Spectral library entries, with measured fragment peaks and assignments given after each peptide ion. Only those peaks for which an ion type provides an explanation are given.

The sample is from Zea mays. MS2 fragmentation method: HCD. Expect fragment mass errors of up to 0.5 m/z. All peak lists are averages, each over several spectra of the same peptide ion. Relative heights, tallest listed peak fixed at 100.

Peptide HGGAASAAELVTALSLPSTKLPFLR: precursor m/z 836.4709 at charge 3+
157.14	2 = y1-H2O
195.14	10 = b2
312.31	5 = b8^2
323.26	6 = b4
433.42	27 = b10^2
524.49	42 = b12-H2O^2
532.43	14 = y4
533.46	21 = b12^2
560.03	40 = b13-H2O^2
623.42	9 = b8
630.12	4 = y11^2
645.53	8 = y5
752.45	38 = b9
753.44	17 = b9 M+1
772.71	4 = y14^2
773.68	6 = y6
774.65	2 = y6 M+1
830.82	10 = precursor-H2O^3
865.54	28 = b10
866.51	12 = b10 M+1
874.63	6 = y7
875.68	2 = y7 M+1
961.69	7 = y8
964.60	17 = b11
965.60	9 = b11 M+1
1041.71	4 = y9-NH3
1047.63	5 = b12-H2O
1058.75	100 = y9
1059.75	70 = y9 M+1
1118.65	5 = b13-H2O
1136.66	9 = b13
1137.68	5 = b13 M+1
1157.51	3 = y23^2
1171.83	12 = y10
1172.80	9 = y10 M+1
1185.98	5 = y24^2
1258.85	28 = y11
1259.83	17 = y11 M+1
1318.75	7 = b15-H2O
1319.78	5 = b15-H2O M+1
1336.77	3 = b15
1371.91	12 = y12
1372.91	9 = y12 M+1
1442.97	7 = y13
1443.99	6 = y13 M+1
1449.87	2 = b16
1543.99	11 = y14
1544.99	8 = y14 M+1
1643.08	3 = y15
1644.09	2 = y15 M+1
Probability: 0.99

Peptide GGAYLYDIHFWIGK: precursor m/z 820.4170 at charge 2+
129.29	32 = y1-H2O
135.98	100 = Imm-Y
147.12	21 = y1
159.18	17 = Imm-W
186.12	31 = b3
204.19	37 = y2
317.25	19 = y3
321.24	30 = a4
349.18	16 = b4
434.37	24 = a5
503.45	28 = y4
633.45	18 = y5-NH3
646.39	12 = y10^2
650.47	17 = y5
787.54	15 = y6
900.65	21 = y7
1015.66	22 = y8
1178.67	26 = y9
1291.75	12 = y10
Probability: 0.99

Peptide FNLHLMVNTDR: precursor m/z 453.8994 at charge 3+
391.34	43 = y3
493.38	37 = y8^2
608.46	15 = b5-NH3
625.42	32 = b5
735.43	91 = y6
736.49	24 = y6 M+1
756.55	19 = b6
831.56	16 = y7-NH3
848.54	100 = y7
Probability: 0.99

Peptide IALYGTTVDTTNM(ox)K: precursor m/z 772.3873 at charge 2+
135.99	32 = Imm-Y
157.14	34 = a2
185.11	100 = b2
276.22	5 = y2-H2O
277.24	12 = y2-NH3
294.16	8 = y2
298.23	38 = b3
391.20	5 = y3-NH3
408.28	11 = y3
433.40	8 = a4
509.32	11 = y4
601.49	5 = b6-H2O
610.36	26 = y5
611.56	5 = y5 M+1
725.41	32 = y6
726.46	7 = y6 M+1
824.47	20 = y7
825.58	6 = y7 M+1
925.52	27 = y8
926.48	9 = y8 M+1
1026.57	18 = y9
1027.61	6 = y9 M+1
1065.58	15 = y10-H2O
1066.60	9 = y10-H2O M+1
1083.59	61 = y10
1084.56	22 = y10 M+1
1228.67	8 = y11-H2O
1246.65	33 = y11
1247.64	14 = y11 M+1
1359.74	6 = y12
Probability: 0.99

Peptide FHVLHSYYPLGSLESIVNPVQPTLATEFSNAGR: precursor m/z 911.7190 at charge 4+
214.23	10 = y2-H2O
285.26	10 = b2
417.35	9 = y4
504.35	14 = y5
524.51	13 = b8^2
573.07	14 = b9^2
629.66	10 = b10^2
632.62	15 = y12^2
634.44	8 = b5
651.47	36 = y6
652.45	12 = y6 M+1
658.16	12 = b11^2
701.72	25 = b12^2
780.47	19 = y7
822.76	30 = b14^2
866.00	20 = b15^2
881.56	36 = y8
882.55	18 = y8 M+1
884.52	11 = b7
913.84	37 = b16-H2O^2
922.81	15 = b16^2
952.55	42 = y9
953.58	20 = y9 M+1
972.36	25 = b17^2
1029.39	30 = b18^2
1047.62	53 = b8
1048.59	33 = b8 M+1
1065.62	15 = y10
1166.65	9 = y11
1191.51	9 = b21^2
1245.70	18 = y12-H2O
1257.75	10 = b10
1263.72	100 = y12
1264.71	66 = y12 M+1
1374.78	12 = y13-NH3
1391.80	27 = y13
1392.77	16 = y13 M+1
Probability: 0.99